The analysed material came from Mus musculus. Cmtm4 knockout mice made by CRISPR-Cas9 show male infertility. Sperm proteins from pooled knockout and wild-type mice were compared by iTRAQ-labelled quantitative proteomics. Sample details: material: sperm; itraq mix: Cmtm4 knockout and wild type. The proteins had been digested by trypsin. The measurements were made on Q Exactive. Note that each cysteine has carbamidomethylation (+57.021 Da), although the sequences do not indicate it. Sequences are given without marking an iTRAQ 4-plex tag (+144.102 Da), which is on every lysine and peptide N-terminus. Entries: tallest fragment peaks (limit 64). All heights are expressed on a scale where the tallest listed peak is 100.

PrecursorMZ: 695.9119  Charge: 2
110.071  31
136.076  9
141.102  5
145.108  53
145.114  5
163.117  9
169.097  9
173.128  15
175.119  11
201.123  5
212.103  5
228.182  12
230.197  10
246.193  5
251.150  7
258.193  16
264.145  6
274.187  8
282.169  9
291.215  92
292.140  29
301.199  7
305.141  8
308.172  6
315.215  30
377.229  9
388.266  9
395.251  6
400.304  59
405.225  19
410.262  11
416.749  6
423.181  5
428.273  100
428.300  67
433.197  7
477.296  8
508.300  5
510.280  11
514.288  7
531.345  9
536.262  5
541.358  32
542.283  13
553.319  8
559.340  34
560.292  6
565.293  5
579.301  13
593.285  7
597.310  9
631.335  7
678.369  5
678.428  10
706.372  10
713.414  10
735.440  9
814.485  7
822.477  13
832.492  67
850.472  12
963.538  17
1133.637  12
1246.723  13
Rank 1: IGIMPGHIHK
Reliability: 0.99
Not ruled out: none found
Formula: C58[13C]6H107N17[15N]2O13S; Theoretical neutral mass: 1389.8158 Da; Error: -4.7 ppm; Explained intensity: 71%; Bonds covered: 9 of 9; Protein's organism: Mus musculus
Fragment annotation:
- H immonium, 110.07
- tag ion, 145.11
- a1, 230.20
- internal HI, 251.15
- b1, 258.19
- y1-NH3, 274.19
- y1, 291.22
- internal PGH, 292.14
- internal GHI, 308.17
- b2, 315.22
- a3, 400.30
- internal PGHI, 405.23
- y2-H2O, 410.26
- y6++, 416.75
- internal MPGH, 423.18
- y2, 428.27
- b3, 428.30
- a4, 531.35
- y3, 541.36
- internal PGHIH, 542.28
- b4, 559.34
- b6, 713.41
- y5, 735.44
- a7, 822.48
- y6, 832.49
- b7, 850.47
- y9, 1133.64